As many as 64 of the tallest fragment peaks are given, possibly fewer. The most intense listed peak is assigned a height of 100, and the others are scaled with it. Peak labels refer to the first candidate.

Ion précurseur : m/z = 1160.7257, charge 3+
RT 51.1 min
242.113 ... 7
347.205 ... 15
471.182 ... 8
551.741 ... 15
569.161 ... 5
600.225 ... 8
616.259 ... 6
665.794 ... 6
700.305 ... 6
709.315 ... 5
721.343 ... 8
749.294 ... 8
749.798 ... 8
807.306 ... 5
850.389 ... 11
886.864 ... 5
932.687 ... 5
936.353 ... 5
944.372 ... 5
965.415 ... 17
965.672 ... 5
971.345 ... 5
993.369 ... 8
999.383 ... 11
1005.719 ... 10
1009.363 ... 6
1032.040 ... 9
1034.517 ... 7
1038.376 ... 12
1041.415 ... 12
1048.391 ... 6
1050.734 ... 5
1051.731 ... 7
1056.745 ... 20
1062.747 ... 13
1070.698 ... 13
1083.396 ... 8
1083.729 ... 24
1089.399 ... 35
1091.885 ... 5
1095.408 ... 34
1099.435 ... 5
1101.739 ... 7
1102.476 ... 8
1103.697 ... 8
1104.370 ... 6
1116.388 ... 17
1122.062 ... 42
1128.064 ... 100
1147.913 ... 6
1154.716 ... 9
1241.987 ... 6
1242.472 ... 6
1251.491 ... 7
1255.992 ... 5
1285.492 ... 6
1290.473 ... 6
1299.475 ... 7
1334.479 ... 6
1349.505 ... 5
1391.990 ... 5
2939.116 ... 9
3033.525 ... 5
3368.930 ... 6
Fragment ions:
347.21  y3
721.34  y7
850.39  y8
965.42  y9
1102.48  y10
551.74  y10^2
616.26  y11^2
665.79  y12^2
749.29  y13^2
993.37  y17^2
1147.91  y20^2
1391.99  y24^2
569.16  b5
700.31  y13-H3PO4^2
886.86  y16-H3PO4^2
944.37  y17-H3PO4^2
1041.42  y19-H3PO4^2
1299.48  y23-H3PO4^2
242.11  b3-H3PO4
471.18  b5-H3PO4
600.23  b6-H3PO4
1128.06  parent-H3PO4^3
1154.72  parent-H2O^3
749.80  y13^2 M+1
Proposed sequence: TAS[Phospho]NDESS[Phospho]SFDGHDEEDS[Phospho]VEHDESTADTAR (less likely); else TAS[Phospho]NDESSS[Phospho]FDGHDEEDS[Phospho]VEHDESTADTAR (less likely); else T[Phospho]ASNDESS[Phospho]SFDGHDEEDS[Phospho]VEHDESTADTAR (less likely); else T[Phospho]ASNDESSS[Phospho]FDGHDEEDS[Phospho]VEHDESTADTAR (less likely)
The peaks do not settle the modification site.
Measured neutral mass: 3479.155 Da

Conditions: The biological source of the sample is Arabidopsis thaliana. Peptides were generated by digestion with trypsin. Spectra were recorded on Q Exactive using HCD fragmentation.